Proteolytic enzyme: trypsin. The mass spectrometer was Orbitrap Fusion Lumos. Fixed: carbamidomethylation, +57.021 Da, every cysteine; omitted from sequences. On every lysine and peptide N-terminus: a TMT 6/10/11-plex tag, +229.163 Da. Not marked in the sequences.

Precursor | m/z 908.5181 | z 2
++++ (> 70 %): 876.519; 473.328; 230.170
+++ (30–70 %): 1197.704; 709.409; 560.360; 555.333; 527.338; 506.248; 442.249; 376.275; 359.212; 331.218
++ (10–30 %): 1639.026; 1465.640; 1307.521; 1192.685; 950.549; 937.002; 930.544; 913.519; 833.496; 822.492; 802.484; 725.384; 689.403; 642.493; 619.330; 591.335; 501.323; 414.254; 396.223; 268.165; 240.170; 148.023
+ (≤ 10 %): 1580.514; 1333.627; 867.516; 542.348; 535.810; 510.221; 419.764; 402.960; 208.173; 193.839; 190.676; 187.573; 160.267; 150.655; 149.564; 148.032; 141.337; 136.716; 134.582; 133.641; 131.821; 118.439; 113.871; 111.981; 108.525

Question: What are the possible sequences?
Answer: EM[Oxidation]LPGIQLESPK (99%)

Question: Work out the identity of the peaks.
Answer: whole tag at 230.17, int. LPG at 268.17, a1+ at 331.22, b1+ at 359.21, y1+ at 376.28, int. PGIQ at 396.22, b2-CH4SO+ at 442.25, y2+ at 473.33, b2+ at 506.25, y3-H2O+ at 542.35, b3-CH4SO+ at 555.33, y3+ at 560.36, a3+ at 591.34, b3+ at 619.33, y4+ at 689.40, b5-CH4SO+ at 709.41, y5+ at 802.48, b6-CH4SO+ at 822.49, prec-CH4SO++ at 876.52, y6-NH3+ at 913.52, y6+ at 930.54, b7-CH4SO+ at 950.55, y9+ at 1197.70

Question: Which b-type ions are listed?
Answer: b1, b2 and b3.

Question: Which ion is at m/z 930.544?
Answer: You are looking at y6+ at m/z 930.544, which corresponds to the last 6 residues (QLESPK), charge 1+.